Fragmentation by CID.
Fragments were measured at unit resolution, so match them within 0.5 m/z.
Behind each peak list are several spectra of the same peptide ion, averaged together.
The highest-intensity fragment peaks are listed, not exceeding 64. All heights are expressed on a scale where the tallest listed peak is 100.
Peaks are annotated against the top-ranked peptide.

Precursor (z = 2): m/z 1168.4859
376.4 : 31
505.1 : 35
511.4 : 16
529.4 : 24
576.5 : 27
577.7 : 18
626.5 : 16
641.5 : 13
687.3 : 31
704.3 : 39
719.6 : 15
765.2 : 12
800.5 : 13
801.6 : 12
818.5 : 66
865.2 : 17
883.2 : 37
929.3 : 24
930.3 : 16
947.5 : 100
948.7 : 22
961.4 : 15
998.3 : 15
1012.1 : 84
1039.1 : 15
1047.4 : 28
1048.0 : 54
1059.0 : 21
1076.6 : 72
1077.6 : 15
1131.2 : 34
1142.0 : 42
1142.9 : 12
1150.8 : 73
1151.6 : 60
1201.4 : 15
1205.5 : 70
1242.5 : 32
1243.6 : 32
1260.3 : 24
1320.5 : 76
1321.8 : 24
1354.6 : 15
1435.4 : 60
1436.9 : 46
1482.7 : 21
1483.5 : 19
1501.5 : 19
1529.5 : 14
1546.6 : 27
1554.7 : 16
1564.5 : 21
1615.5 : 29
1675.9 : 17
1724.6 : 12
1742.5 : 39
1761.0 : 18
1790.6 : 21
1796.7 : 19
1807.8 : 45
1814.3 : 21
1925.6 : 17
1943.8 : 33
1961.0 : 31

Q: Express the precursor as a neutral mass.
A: M = (m/z − 1.00728) × 2 = 2334.957 Da.

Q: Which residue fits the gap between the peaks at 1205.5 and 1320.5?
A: The peaks are 115.0 apart, matching aspartate (D) with residue mass 115.0.

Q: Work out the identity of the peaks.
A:
  376.4 y3
  505.1 y4
  576.5 y5
  704.3 y6
  818.5 y7
  947.5 y8
  1076.6 y9
  1205.5 y10
  1320.5 y11
  1435.4 y12
  1564.5 y13
  1807.8 y15
  961.4 y16(2+)
  1012.1 y17(2+)
  1047.4 y18(2+)
  529.4 b5
  1260.3 b11
  1961.0 b17
  800.5 y7-H2O
  929.3 y8-H2O
  1546.6 y13-H2O
  1790.6 y15-NH3
  511.4 b5-H2O
  998.3 b9-H2O
  1242.5 b11-H2O
  1501.5 b13-NH3
  1615.5 b14-NH3
  930.3 y8-H2O iso1
  1077.6 y9 iso1

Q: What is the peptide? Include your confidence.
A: ELATNDQEDDEEENQAETQK [near certain]

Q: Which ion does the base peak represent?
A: Peak m/z 947.5 -> y8: the last 8 residues (ENQAETQK), charge 1+.

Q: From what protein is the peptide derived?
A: General negative regulator of transcription subunit 3 (not3, O13870), residues 296 to 315.

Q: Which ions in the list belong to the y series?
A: y3, y4, y5, y6, y7, y8, y9, y10, y11, y12, y13, y15, y16, y17 and y18.